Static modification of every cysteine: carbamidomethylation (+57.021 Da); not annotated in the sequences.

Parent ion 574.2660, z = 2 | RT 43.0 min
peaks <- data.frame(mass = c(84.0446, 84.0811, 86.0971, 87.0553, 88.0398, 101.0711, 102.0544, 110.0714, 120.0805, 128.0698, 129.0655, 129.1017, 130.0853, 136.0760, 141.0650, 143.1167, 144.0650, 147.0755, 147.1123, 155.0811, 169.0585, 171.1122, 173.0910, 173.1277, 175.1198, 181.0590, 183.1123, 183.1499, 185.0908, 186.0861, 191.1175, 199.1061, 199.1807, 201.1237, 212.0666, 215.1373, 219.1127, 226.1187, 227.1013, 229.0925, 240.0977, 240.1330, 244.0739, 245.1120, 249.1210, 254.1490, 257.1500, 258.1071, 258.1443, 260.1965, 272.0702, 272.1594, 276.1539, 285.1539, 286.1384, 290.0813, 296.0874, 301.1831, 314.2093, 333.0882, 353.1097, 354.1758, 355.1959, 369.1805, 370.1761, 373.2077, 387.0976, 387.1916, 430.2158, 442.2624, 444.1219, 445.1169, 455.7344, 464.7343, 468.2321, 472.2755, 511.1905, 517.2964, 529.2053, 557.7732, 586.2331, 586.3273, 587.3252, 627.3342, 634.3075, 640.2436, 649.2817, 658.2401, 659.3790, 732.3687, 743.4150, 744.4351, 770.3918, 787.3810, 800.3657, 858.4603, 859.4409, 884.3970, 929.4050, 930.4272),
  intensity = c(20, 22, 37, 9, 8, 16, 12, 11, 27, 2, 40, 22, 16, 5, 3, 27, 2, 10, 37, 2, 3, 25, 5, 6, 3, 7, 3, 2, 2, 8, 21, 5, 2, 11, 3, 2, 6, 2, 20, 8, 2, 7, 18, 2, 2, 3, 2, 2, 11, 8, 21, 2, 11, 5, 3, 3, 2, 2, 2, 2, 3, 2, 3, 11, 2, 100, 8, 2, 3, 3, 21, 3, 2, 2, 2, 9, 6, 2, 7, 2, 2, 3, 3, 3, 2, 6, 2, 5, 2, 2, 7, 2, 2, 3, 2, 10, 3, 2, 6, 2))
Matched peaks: 147.1123 -> y(1) +K, 276.1539 -> y(2) +E, 373.2077 -> y(3) +P, 472.2755 -> y(4) +V, 743.4150 -> y(7) +GIT, 858.4603 -> y(8) +D, 290.0813 -> b(2) +EC, 129.1017 -> y(1)-H2O, 130.0853 -> y(1)-NH3, 258.1443 -> y(2)-H2O, 355.1959 -> y(3)-H2O, 272.0702 -> b(2)-H2O, 387.0976 -> b(3)-H2O, 444.1219 -> b(4)-H2O, 658.2401 -> b(6)-H2O, 102.0544 -> a(1), 254.1490 -> internal GIT-H2O, 272.1594 -> internal GIT, 286.1384 -> internal DGI, 314.2093 -> internal ITV, 333.0882 -> internal CDG, 84.0446 -> imm. E-H2O, 84.0811 -> imm. K-NH3, 86.0971 -> imm. L/I, 88.0398 -> imm. D
Best hit: ECDGITVPEK
ID confidence: 0.99
Mods: only the fixed ones
Molecular formula: C47H78N12O19S
Mass error: -4.6 ppm
Intensity explained: 47%
Bond coverage: 6 of 9
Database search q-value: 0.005
From protein: Meiotic sister-chromatid recombination protein 6, mitochondrial (MSC6, Q08818)
Taxon: Saccharomyces cerevisiae
Observed mass: 1146.517 Da
Order not fixed by the main ion series: E1-C2, G4-T6

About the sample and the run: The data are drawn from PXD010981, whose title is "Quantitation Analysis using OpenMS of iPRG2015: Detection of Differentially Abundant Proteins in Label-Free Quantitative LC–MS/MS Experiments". Sample source (organism): Saccharomyces cerevisiae. Recorded for this sample: strain: S288c (ATCC 204508); material: tryptic digest of whole cells with spiked-in protein digests; spike-in mixture: sample 1. Proteins were cut into peptides with trypsin. Run on Q Exactive, fragmented with HCD.